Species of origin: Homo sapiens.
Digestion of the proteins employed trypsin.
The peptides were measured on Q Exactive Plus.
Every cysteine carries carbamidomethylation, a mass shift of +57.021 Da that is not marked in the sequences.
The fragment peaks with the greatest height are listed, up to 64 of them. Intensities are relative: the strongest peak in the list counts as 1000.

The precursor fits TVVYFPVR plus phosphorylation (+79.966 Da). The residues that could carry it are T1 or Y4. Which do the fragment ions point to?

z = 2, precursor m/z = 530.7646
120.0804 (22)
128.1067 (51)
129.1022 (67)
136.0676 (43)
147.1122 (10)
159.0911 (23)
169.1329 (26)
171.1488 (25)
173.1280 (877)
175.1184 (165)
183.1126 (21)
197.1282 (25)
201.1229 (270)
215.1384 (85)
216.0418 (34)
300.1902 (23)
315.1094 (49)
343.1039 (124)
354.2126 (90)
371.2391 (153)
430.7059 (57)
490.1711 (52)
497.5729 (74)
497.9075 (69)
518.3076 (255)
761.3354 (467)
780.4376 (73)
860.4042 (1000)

The assignment to Y4 agrees with b2+ at 201.1229, y5+ at 761.3354 and y6+ at 860.4042, while the assignment to T1 does not. The modified residue is Y4: TVVY[Phospho]FPVR.

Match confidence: 0.99
Interpreted peaks:
120.0804 imm F
169.1329 internal PV-CO
173.1280 a2+
175.1184 y1+
183.1126 b2-H2O+
197.1282 internal PV
201.1229 b2+
216.0418 imm Y(ph)
300.1902 b3+
315.1094 internal VY[Phospho]-CO
343.1039 internal VY[Phospho]
354.2126 y3-NH3+
371.2391 y3+
430.7059 y6++
490.1711 internal VY[Phospho]F
518.3076 y4+
761.3354 y5+
860.4042 y6+